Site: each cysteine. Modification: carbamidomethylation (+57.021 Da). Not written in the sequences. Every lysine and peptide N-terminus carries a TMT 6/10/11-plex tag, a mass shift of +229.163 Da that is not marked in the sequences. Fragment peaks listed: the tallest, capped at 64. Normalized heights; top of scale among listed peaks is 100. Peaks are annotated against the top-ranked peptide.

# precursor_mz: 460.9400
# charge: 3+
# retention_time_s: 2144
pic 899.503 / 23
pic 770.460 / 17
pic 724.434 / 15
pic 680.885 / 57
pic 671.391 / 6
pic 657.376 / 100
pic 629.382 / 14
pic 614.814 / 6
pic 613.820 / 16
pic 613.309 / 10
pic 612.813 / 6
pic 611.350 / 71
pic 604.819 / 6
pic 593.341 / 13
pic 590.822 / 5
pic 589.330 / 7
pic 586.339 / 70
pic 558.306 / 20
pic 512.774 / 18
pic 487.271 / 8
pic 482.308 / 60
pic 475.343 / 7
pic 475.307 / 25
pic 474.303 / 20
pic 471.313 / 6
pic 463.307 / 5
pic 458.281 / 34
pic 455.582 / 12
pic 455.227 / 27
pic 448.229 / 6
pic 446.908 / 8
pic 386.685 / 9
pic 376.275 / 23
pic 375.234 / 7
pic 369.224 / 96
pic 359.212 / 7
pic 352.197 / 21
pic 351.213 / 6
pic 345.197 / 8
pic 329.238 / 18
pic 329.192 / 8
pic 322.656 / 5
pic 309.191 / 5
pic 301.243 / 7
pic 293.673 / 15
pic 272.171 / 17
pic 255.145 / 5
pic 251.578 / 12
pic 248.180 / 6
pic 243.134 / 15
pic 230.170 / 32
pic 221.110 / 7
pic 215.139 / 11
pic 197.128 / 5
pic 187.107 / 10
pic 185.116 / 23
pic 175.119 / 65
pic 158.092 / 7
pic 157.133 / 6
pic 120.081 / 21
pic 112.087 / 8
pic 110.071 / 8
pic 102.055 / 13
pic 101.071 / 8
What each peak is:
  101.071 imm(Q)
  102.055 imm(E)
  112.087 imm(R-NH3)
  158.092 y(1)-NH3
  175.119 y(1)
  185.116 y(3)++
  215.139 internal LE-CO
  230.170 whole tag
  243.134 internal LE
  255.145 y(2)-NH3
  272.171 y(2)
  301.243 a(1)
  329.238 b(1)
  351.213 y(3)-H2O
  352.197 y(3)-NH3
  369.224 y(3)
  458.281 b(2)
  482.308 y(4)
  586.339 b(3)
  593.341 y(5)-H2O
  611.350 y(5)
  629.382 a(4)
  657.376 b(4)
  724.434 y(6)
  770.460 b(5)
  899.503 b(6)
Candidate: VEQALELPPR (0.99)
Formula: C59[13C]4H106N15[15N]O18
Calculated mass: 1379.7976 Da
Explained intensity: 63%
Bond coverage: 9 of 9
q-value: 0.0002
Protein: Malate synthase G (glcB, A0ABX6NK01)
Position in protein: 415-424
Taxon: Oceanidesulfovibrio marinus
Order not shown by the fragments: none

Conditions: Organism: Oceanidesulfovibrio marinus. Conditions of this sample: run type: fraction series; strain: CS1; material: cells. Protease used: trypsin. Fragment spectra were generated by HCD and measured on Q Exactive Plus.